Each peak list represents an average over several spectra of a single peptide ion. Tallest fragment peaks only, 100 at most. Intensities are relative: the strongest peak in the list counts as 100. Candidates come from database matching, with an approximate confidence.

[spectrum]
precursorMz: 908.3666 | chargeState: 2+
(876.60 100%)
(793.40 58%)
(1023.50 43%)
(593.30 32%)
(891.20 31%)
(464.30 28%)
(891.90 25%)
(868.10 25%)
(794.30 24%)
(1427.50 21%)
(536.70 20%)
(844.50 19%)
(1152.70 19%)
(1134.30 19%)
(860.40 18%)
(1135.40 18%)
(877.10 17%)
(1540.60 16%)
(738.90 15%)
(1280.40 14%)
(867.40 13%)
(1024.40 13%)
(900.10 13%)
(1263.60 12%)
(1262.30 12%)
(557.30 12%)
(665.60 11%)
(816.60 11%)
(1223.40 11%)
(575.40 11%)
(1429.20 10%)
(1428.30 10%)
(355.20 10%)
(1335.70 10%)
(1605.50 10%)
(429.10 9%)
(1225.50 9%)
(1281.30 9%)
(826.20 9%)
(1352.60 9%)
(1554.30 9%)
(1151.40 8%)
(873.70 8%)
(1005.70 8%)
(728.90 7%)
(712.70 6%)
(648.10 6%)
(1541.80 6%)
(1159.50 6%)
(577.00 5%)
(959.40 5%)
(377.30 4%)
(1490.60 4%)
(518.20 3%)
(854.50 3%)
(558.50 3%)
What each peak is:
y7 or b6	793.40
y9	1023.50
y5	593.30
y4	464.30
y12	1427.50
y13	1540.60
y11	1280.40
y9 iso1	1024.40
y11-NH3	1263.60
b10	1223.40
y5-H2O	575.40
y12 iso1	1428.30
b11-NH3	1335.70
y11 iso1	1281.30
b11	1352.60
y10	1151.40
b5-NH3	648.10
y3	377.30
b4-H2O	518.20
Call: M(ox)QLM(ox)EQDDSIESDDK, probability 99%
PTMs: oxidation on M1 and oxidation on M4
Formula: C70H114N18O34S2
Explained intensity: 37%
Species: Schizosaccharomyces pombe
Residues the ladder does not order: M1-Q2, D7-I10, D13-K15

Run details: The sample was prepared from Schizosaccharomyces pombe. Frag. method: CID. Fragment tolerance: 0.5 m/z.